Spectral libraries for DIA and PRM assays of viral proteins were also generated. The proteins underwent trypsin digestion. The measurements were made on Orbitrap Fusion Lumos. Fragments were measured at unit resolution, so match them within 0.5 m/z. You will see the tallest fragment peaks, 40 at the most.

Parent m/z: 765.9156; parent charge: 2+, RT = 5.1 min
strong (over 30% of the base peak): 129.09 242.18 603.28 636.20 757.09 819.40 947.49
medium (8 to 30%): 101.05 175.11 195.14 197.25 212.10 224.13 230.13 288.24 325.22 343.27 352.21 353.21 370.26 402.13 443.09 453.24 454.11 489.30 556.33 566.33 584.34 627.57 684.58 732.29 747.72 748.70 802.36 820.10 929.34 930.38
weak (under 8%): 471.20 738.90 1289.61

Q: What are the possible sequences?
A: KLQTLQSENSNLR
ID confidence: firm
Lower-ranked matches: none found

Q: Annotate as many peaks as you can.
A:
* 819.40 = y7
* 242.18 = b2
* 757.09 = prec-H2O 2+
* 947.49 = y8
* 603.28 = y5
* 352.21 = b3-H2O
* 370.26 = b3
* 224.13 = b2-H2O
* 732.29 = y6
* 175.11 = y1
* 453.24 = b4-H2O
* 489.30 = y4
* 556.33 = a5 or b10-H2O 2+
* 930.38 = y8-NH3
* 101.05 = a1
* 802.36 = y7-NH3
* 402.13 = y3
* 566.33 = b5-H2O
* 584.34 = b5
* 288.24 = y2
* 929.34 = y8-H2O
* 1289.61 = y11